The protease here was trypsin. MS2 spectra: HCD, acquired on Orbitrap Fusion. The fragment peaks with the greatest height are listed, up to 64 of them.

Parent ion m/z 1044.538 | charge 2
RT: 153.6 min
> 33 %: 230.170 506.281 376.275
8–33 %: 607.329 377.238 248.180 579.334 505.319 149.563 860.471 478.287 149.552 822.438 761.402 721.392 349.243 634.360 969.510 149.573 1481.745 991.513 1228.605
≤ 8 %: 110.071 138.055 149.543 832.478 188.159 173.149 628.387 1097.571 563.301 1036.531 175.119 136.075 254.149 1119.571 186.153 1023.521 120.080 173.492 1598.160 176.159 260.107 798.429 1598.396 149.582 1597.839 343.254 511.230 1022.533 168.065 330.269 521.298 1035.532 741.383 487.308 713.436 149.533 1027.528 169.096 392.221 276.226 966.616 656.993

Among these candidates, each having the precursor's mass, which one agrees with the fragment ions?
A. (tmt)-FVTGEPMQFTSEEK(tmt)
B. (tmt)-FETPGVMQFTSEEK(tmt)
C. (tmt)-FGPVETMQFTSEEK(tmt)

Choose B, (tmt)-FETPGVMQFTSEEK(tmt).

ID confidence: 99%
Assignments:
whole tag 230.170
b2 506.281
y1 376.275
b3 607.329
b1 377.238
a3 579.334
y2 505.319
b6 860.471
a2 478.287
y5 822.438
b5 761.402
y4 721.392
a1 349.243
y3 634.360
y6 969.510
y11 1481.745
b7 991.513
y8 1228.605
a6 832.478
y7 1097.571
int(PGV) 254.149
b8 1119.571
imm. F 120.080
int(MQ) 260.107
p-H2O 2+ 1035.532
y11 2+ 741.383
y2-H2O 487.308